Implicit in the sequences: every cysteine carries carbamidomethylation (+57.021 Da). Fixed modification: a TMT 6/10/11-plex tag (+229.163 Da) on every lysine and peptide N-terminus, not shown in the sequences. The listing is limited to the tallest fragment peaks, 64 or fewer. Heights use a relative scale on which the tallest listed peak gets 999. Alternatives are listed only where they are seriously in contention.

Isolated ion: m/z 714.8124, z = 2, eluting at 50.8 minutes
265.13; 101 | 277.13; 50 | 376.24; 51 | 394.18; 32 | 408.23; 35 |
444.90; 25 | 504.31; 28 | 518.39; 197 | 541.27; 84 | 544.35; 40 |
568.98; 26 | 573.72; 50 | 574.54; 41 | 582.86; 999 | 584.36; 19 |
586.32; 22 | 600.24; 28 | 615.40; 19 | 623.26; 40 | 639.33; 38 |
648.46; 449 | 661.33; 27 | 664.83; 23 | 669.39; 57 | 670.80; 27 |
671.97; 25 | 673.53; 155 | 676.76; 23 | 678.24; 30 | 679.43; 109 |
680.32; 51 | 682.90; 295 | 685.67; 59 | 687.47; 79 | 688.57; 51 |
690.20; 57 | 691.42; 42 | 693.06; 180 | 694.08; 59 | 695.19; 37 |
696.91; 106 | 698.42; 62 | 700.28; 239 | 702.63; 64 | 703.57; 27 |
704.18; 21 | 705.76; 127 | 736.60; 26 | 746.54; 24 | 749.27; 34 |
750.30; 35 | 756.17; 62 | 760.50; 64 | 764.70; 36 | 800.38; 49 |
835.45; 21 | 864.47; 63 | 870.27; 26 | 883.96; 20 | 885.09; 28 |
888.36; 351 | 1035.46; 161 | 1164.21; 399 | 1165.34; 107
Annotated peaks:
1164.21  b(9)
888.36  b(7)
1035.46  b(8)
673.53  b(5)
705.76  p-H2O++
1165.34  b(9) isotope
265.13  y(2)
541.27  y(4)
760.50  b(6)
756.17  y(6)
669.39  y(5)
544.35  b(4)
394.18  y(3)
870.27  b(7)-H2O
Call: AGGEESQFEMD
Assignment confidence: 99%
Lower-ranked matches: none
Elemental formula: C56[13C]4H90N13[15N]O24S
Calculated monoisotopic mass: 1427.6078 Da
Explained intensity: 30%
Organism: Homo sapiens
Specificity: one end was not made by the enzyme

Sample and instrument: Organism: Homo sapiens. Proteins were proteolysed with trypsin. Spectra from Orbitrap Fusion, fragmentation method CID. Expect fragment mass errors of up to 0.5 m/z.